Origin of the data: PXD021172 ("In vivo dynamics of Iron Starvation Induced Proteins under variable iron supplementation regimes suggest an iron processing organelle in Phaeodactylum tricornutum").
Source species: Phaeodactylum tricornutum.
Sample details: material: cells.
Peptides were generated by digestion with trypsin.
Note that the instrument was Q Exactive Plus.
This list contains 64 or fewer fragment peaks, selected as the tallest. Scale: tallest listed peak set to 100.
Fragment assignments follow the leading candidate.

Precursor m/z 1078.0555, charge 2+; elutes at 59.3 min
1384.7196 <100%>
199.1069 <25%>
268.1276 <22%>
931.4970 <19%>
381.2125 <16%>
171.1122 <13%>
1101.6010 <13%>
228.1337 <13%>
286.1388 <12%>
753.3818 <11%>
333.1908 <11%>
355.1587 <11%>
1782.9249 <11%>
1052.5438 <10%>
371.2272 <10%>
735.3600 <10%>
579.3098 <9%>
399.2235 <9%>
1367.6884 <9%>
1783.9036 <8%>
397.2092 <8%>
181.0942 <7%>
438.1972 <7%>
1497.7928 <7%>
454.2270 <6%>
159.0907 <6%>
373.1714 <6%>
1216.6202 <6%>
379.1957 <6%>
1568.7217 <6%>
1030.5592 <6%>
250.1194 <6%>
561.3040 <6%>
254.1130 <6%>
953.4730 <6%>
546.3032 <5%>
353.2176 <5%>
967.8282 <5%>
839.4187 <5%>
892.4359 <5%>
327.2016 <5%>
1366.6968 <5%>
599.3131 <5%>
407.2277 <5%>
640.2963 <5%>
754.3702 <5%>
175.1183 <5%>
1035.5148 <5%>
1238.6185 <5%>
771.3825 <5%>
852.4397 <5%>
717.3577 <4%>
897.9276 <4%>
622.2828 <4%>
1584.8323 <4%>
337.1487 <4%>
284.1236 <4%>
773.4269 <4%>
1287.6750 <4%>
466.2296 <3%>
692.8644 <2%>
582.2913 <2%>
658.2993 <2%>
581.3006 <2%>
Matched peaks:
333.1908 y2 +WK
546.3032 y4 +NV
773.4269 y6 +NL
931.4970 y8 +GT
1030.5592 y9 +V
1101.6010 y10 +A
1216.6202 y11 +D
1287.6750 y12 +A
1384.7196 y13 +P
692.8644 y13++
1497.7928 y14 +I
1584.8323 y15 +S
1782.9249 y17 +PT
373.1714 b4
658.2993 b7 +PTS
771.3825 b8 +I
1366.6968 y13-H2O
1367.6884 y13-NH3
254.1130 b3-H2O
355.1587 b4-H2O
640.2963 b7-H2O
753.3818 b8-H2O
171.1122 int(AV)
199.1069 int(PT)
228.1337 int(NL)
268.1276 int(SPT-H2O)
284.1236 int(PAD)
286.1388 int(SPT)
327.2016 int(LNV)
397.2092 int(PTPT)
399.2235 int(PTSI)
454.2270 int(PADAV)
159.0907 immonium W
Rank 1: SSPTPTSIPADAVGTNLNVWK (99%)
Monoisotopic mass: 2154.0957 Da
Mass error: +0.3 ppm
Matched intensity: 67%
Bond coverage: 12 of 20
Source protein: SAP domain-containing protein (PHATRDRAFT_43037, B7FQE7)
Position in protein: 117-137
Organism: Phaeodactylum tricornutum
Measured neutral mass: 2154.096 Da
Residues the ladder does not order: S1-T4, P5-T6, G14-T15, N16-L17, N18-V19, W20-K21